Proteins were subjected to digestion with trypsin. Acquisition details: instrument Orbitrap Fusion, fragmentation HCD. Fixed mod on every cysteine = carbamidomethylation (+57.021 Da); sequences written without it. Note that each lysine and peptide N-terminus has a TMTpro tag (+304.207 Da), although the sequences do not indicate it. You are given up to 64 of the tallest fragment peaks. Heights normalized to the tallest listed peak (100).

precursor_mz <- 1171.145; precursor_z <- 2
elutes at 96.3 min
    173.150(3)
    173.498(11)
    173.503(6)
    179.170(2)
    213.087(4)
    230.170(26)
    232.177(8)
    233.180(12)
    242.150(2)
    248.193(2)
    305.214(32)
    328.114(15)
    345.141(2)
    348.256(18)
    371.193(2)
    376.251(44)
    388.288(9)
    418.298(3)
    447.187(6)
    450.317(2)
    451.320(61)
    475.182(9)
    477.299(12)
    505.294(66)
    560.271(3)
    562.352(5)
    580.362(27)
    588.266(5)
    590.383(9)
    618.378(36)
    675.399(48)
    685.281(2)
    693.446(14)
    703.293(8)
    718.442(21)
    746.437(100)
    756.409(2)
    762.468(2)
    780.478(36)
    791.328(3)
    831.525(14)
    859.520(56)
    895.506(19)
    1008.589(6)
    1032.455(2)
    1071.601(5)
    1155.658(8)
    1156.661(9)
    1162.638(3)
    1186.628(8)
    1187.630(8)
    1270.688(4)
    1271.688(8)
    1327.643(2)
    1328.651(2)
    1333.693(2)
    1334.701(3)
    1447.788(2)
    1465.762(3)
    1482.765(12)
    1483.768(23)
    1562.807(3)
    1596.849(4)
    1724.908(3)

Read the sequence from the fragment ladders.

The precursor ion at m/z 1171.145 carries charge 2+, so its neutral mass is 2340.275 Da.

y-ion series, C-terminus onward, starting at 19.018 (water plus a proton):
y1 451.320: +432.302 = K(+304.21)
y2 580.362: +129.042 = E
y3 693.446: +113.084 = L/I
y4 780.478: +87.032 = S
y5 895.506: +115.028 = D
y6 1008.589: +113.083 = L/I
y7 1155.658: +147.069 = F
y8 1270.688: +115.030 = D
y10 1482.765: +212.077 = possibly D + P (order not shown)
Taking the last y ion from MH+ leaves 858.52 = a gap, not read here

b series | from N-terminus | start H+ (1.007):
b1 376.251: +375.244 = A with the terminal +304.21
b2 505.294: +129.043 = E
b3 618.378: +113.084 = L/I
b4 675.399: +57.021 = G
b5 746.437: +71.038 = A
b6 859.520: +113.083 = L/I
b8 1071.601: +212.081 = possibly D + P (order not shown)
b9 1186.628: +115.027 = D
b10 1333.693: +147.065 = F

That gives AELGAL[212.081]DFLDSLEK; these steps do not settle the rest. Read L as L or I.

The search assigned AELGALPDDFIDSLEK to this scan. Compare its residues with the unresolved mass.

Gap 212.081 -> PD (212.080)
The whole peptide comes to 2340.271 Da, against 2340.275 measured.

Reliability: 99%
Peak labels:
* 213.087 = internal PD
* 242.150 = internal LGA
* 305.214 = tag ion
* 328.114 = internal PDD
* 348.256 = a1
* 371.193 = internal ELGA
* 376.251 = b1
* 451.320 = y1
* 475.182 = internal PDDF
* 477.299 = a2
* 505.294 = b2
* 562.352 = y2-H2O
* 580.362 = y2
* 588.266 = internal PDDFI
* 590.383 = a3
* 618.378 = b3
* 675.399 = b4
* 693.446 = y3
* 703.293 = internal PDDFID
* 718.442 = a5
* 746.437 = b5
* 762.468 = y4-H2O
* 780.478 = y4
* 831.525 = a6
* 859.520 = b6
* 895.506 = y5
* 1008.589 = y6
* 1071.601 = b8
* 1155.658 = y7
* 1156.661 = y7 isotope
* 1162.638 = parent-NH3^2
* 1186.628 = b9
* 1187.630 = b9 isotope
* 1270.688 = y8
* 1333.693 = b10
* 1334.701 = b10 isotope
* 1482.765 = y10